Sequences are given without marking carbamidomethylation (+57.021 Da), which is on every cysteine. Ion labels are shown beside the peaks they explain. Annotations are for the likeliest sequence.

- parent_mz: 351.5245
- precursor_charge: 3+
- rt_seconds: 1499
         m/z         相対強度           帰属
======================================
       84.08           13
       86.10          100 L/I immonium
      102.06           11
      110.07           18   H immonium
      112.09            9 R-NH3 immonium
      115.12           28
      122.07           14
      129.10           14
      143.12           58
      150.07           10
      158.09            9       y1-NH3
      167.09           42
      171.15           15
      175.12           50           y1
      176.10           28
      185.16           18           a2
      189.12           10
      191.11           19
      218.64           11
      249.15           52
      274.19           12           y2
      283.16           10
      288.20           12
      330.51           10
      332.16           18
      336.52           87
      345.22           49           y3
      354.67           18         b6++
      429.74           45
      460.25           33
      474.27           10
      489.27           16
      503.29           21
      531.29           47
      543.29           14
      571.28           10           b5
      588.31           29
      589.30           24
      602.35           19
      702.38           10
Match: IVDQDHAVR
Confidence: very likely
Modifications: none
Calculated mass: 1051.5411 Da
Intensity explained: 29%
Source protein: Anti-anti-sigma factor (RAM_15530, A0A9R0U8B9)
Position in protein: 67-75
Taxon: Amycolatopsis mediterranei

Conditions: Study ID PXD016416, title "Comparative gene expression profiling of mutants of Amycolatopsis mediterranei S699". Sample from Amycolatopsis mediterranei S699. Digestion: trypsin. Measurements were performed with Q Exactive as the instrument.